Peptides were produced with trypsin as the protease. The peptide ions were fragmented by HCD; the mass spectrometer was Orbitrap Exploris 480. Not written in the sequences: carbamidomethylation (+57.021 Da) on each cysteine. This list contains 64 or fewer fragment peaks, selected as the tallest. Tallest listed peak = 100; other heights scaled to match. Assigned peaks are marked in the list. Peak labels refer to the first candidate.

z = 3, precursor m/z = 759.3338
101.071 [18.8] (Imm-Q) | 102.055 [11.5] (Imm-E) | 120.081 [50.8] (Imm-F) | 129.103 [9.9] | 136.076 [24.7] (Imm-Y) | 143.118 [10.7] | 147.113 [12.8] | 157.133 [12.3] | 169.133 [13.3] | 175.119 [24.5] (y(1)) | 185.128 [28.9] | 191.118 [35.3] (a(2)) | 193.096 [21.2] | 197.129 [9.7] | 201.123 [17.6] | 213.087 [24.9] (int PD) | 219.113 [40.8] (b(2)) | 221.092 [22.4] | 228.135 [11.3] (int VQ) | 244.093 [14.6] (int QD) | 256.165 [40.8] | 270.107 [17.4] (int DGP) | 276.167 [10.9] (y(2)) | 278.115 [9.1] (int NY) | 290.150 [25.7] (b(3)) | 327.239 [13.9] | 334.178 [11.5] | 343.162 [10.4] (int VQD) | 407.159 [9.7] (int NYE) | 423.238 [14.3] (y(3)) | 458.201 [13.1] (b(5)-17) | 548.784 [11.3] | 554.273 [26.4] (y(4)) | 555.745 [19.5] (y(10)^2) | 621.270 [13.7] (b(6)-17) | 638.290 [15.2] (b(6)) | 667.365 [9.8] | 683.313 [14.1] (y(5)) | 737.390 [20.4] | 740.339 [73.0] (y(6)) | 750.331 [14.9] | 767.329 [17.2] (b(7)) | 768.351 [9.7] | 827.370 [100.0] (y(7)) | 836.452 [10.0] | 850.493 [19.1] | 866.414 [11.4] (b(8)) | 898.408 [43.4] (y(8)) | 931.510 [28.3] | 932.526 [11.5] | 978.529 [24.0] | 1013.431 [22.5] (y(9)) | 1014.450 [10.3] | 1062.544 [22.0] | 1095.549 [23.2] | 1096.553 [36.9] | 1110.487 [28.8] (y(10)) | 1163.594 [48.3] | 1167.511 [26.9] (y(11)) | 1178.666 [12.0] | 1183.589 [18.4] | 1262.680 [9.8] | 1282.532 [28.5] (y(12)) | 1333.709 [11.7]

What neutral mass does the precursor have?
Neutral mass: 2274.980 Da; formula: (m/z − 1.00728) × 3.

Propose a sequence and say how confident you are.
AFAANYEVQDGPDASGEMFTR
Match confidence: 99%

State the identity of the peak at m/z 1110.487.
The identity of the m/z 1110.487 peak is y(10): the last 10 residues (PDASGEMFTR), charge 1+.

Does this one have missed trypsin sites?
Zero.